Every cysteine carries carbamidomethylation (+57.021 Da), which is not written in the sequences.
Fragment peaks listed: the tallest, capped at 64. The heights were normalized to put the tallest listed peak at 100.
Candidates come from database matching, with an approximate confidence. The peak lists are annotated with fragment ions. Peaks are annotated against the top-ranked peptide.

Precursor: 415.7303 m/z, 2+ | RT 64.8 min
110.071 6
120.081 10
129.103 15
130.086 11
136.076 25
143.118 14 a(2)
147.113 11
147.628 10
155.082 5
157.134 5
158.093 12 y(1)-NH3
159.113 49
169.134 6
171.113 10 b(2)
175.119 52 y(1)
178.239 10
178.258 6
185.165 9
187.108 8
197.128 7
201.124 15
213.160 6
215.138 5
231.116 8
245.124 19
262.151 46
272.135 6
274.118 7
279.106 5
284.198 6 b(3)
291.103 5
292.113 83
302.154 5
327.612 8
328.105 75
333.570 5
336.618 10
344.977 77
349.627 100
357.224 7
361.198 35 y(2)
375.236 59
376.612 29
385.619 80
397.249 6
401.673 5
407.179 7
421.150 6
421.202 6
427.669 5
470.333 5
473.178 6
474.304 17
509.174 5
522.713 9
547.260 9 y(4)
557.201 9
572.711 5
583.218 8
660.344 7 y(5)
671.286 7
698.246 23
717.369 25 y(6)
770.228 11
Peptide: LGLADWR (more likely than not)
Neutral mass: 829.446 Da

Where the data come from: Sample origin: Moorella thermoacetica ATCC 39073. Proteolytic enzyme: trypsin. Instrument: Orbitrap Fusion Lumos; fragmentation: HCD.